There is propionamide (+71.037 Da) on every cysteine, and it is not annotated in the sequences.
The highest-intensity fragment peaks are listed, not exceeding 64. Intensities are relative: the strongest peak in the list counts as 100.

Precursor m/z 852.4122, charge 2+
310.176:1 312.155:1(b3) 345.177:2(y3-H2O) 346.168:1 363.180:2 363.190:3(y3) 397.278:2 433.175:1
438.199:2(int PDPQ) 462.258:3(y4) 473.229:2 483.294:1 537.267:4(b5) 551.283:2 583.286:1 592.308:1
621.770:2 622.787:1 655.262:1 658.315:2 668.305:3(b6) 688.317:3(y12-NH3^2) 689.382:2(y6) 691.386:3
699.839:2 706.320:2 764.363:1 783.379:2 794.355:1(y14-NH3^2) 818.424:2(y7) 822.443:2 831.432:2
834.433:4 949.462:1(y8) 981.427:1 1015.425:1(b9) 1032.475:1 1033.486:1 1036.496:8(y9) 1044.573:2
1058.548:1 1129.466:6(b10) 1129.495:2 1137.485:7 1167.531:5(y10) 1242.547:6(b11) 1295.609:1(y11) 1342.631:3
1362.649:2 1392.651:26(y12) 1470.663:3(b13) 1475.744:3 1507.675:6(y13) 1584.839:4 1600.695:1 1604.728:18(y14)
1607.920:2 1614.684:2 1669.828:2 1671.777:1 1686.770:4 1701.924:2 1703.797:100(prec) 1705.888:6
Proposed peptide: VPDPQMSMENLVESK
Estimated probability: 99%
Mods: none | Share of listed intensity explained: 71% | Backbone bonds with an ion: 13 of 14 | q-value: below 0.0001 | From protein: Phosphatidylinositol 3-kinase catalytic subunit type 3 (PIK3C3, Q8NEB9) | Position in protein: 255-269 | Neutral mass: 1702.810 Da

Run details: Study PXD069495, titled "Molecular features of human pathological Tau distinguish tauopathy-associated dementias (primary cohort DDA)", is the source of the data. The analysed material came from Homo sapiens. Sample details: material: cerebral cortex; clinical group: Alzheimer disease; extract: sarkosyl-insoluble fraction. For digestion, trypsin was used. Data were collected on timsTOF Pro.